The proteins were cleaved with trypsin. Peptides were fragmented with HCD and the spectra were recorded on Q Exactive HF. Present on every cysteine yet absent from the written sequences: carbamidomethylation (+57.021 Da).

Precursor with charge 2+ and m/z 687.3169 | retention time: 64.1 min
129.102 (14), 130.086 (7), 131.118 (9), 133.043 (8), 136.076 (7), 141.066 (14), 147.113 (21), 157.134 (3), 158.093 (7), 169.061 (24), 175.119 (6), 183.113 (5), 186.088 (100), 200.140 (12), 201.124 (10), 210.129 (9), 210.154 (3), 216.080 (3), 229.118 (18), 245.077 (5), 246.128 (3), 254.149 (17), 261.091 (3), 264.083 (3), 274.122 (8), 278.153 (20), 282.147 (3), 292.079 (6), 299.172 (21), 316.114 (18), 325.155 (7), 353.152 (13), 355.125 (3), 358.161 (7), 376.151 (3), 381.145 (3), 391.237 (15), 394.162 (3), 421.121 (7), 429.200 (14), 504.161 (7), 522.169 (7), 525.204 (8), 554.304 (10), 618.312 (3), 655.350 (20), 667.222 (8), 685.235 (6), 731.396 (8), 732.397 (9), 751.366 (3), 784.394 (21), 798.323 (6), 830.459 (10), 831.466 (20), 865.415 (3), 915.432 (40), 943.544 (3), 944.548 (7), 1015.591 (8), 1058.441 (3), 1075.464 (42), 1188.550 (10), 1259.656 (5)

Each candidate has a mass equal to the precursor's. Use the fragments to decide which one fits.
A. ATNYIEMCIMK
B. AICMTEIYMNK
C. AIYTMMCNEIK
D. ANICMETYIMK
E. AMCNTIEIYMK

Answer: D, ANICMETYIMK. Compare the matched b and y ions: 3 for A, 1 for B, 1 for C, 11 for D and 3 for E.

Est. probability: 99%
Peak assignments:
147.113	y1
278.153	y2
391.237	y3
554.304	y4
655.350	y5
784.394	y6
915.432	y7
1075.464	y8
1188.550	y9
186.088	b2
299.172	b3
129.102	y1-H2O
130.086	y1-NH3
1058.441	y8-NH3
169.061	b2-NH3
282.147	b3-NH3
158.093	a2
246.128	internal IC-CO
261.091	internal ME
264.083	internal CM-CO
274.122	internal IC
292.079	internal CM
376.151	internal ETY-H2O
394.162	internal ETY
421.121	internal CME
522.169	internal CMET
525.204	internal METY
133.043	Imm-C(cam)
136.076	Imm-Y